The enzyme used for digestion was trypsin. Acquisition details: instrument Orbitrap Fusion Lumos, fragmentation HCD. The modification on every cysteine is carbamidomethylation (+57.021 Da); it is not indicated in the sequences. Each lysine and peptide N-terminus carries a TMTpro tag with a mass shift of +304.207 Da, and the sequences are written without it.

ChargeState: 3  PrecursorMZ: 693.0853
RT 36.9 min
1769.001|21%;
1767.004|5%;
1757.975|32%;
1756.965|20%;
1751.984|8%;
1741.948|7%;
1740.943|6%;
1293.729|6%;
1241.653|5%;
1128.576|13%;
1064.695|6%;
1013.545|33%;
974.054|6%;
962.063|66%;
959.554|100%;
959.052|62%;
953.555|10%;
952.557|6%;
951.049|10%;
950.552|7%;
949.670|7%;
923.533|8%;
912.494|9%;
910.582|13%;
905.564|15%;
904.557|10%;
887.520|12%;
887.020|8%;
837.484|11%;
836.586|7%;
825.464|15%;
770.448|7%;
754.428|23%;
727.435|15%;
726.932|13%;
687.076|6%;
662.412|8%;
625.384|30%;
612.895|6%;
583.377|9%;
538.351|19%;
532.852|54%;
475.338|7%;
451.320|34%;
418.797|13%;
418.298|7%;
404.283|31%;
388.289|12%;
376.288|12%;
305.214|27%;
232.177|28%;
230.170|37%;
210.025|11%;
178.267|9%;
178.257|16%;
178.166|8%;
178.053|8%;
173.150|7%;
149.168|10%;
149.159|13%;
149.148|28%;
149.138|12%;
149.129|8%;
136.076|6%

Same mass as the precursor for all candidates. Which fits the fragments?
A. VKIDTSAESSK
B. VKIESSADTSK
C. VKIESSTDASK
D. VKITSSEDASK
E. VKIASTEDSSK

A, peptide VKIDTSAESSK. Match counts for b and y ions: 21 for A, 16 for B, 14 for C, 12 for D and 13 for E.

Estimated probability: 0.99
Interpreted peaks: tag ion at 305.214, a1 at 376.288, b1 at 404.283, b2²⁺ at 418.797, y1 at 451.320, b3²⁺ at 475.338, b4²⁺ at 532.852, y2 at 538.351, b5²⁺ at 583.377, y3 at 625.384, b7²⁺ at 662.412, precursor-H2O³⁺ at 687.076, b8²⁺ at 726.932, b8²⁺ isotope at 727.435, y4 at 754.428, b9²⁺ at 770.448, y5 at 825.464, b2 at 836.586, y10²⁺ at 837.484, y6 at 912.494, b3 at 949.670, y7 at 1013.545, b4 at 1064.695, y8 at 1128.576, y9 at 1241.653